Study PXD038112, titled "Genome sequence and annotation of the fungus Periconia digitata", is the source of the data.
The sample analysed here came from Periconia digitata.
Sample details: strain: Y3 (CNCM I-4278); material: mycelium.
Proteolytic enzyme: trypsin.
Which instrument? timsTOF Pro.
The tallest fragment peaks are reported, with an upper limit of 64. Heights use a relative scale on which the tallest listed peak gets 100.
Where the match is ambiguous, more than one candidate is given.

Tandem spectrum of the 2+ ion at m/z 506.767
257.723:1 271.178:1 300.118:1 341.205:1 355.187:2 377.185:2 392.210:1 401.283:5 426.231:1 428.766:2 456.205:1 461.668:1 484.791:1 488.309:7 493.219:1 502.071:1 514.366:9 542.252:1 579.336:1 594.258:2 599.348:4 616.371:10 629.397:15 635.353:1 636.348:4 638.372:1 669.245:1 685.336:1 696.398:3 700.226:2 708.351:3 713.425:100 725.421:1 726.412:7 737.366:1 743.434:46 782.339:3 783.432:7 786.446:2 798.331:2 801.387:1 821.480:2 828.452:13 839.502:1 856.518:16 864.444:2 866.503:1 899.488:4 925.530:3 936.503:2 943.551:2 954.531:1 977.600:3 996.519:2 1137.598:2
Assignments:
  401.283 y3
  488.309 y4
  616.371 y5
  713.425 y6
  828.452 y7
  899.488 y8
  300.118 b3
  271.178 y2-NH3
  599.348 y5-NH3
  696.398 y6-NH3
  426.231 internal PQSL
Proposed sequence: [+42.0106]-AADPQSLLR - high
Modifications: acetylation on the N-terminus; Formula: C43H73N13O15; Monoisotopic mass: 1011.5349 Da; Intensity explained: 48%; Bonds covered: 6 of 8; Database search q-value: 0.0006; Taxon: Periconia digitata; Precursor neutral mass: 1011.519 Da; Residues the ladder does not order: L7-R9